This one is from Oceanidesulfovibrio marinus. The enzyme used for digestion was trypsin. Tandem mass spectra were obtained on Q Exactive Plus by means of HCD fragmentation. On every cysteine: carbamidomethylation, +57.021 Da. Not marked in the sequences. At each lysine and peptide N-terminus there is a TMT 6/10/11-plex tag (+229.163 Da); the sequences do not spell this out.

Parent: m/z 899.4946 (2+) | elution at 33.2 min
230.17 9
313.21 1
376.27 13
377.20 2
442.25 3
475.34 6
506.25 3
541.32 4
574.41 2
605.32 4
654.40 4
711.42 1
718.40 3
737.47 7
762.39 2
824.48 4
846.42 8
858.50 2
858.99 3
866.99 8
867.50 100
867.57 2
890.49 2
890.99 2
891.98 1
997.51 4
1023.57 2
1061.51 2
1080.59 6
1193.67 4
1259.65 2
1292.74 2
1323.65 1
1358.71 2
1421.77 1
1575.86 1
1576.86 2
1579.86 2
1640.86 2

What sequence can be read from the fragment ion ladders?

The precursor at m/z 899.4946 with charge 2+ has a neutral mass of 1796.975 Da.

Here is the y series, read from the C-terminus and starting from water plus a proton (19.018):
y1 376.27: +357.25 = K(+229.16)
y2 475.34: +99.07 = V
y3 574.41: +99.07 = V
y4 737.47: +163.06 = Y
y? 1023.57: +286.10 = residues not identified by this step
y? 1080.59: +57.02 = G
y? 1193.67: +113.08 = L/I
y? 1292.74: +99.07 = V
y? 1421.77: +129.03 = E
MH+ exceeds the last y ion by 376.21, corresponding to M(+15.99) with the terminal +229.16

b series | from N-terminus | start H+ (1.007):
b1 377.20: +376.19 = M(+15.99) with the terminal +229.16
b2 506.25: +129.05 = E
b3 605.32: +99.07 = V
b4 718.40: +113.08 = L/I
b? 1061.51: +343.11 = residues not identified by this step
b? 1323.65: +262.14 = a gap (could be V + Y, in either order)
MH+ minus water minus the last b ion: 456.32 = a gap (could be K(+229.16) + V, in either order)

That gives M(ox)EVLG<286.10>YVVK; these steps do not settle the rest. Leu and Ile weigh the same, so both are written L.

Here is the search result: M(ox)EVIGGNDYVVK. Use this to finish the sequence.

286.10 Da is GND, whose residues add up to 286.091.
Its calculated mass is 1796.975 Da, and the precursor gives 1796.975.

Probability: 0.99
Annotated peaks:
| m/z | ion |
|---|---|
| 376.27 | y1 |
| 475.34 | y2 |
| 574.41 | y3 |
| 737.47 | y4 |
| 1023.57 | y7 |
| 1080.59 | y8 |
| 1193.67 | y9 |
| 1292.74 | y10 |
| 1421.77 | y11 |
| 377.20 | b1 |
| 506.25 | b2 |
| 605.32 | b3 |
| 718.40 | b4 |
| 1061.51 | b8 |
| 1323.65 | b10 |
| 442.25 | b2-CH4SO |
| 541.32 | b3-CH4SO |
| 654.40 | b4-CH4SO |
| 711.42 | b5-CH4SO |
| 997.51 | b8-CH4SO |
| 1259.65 | b10-CH4SO |
| 1358.71 | b11-CH4SO |
| 867.50 | parent-CH4SO++ |
| 890.49 | parent-H2O++ |
| 230.17 | cleaved tag |
| 890.99 | parent-H2O++ isotope |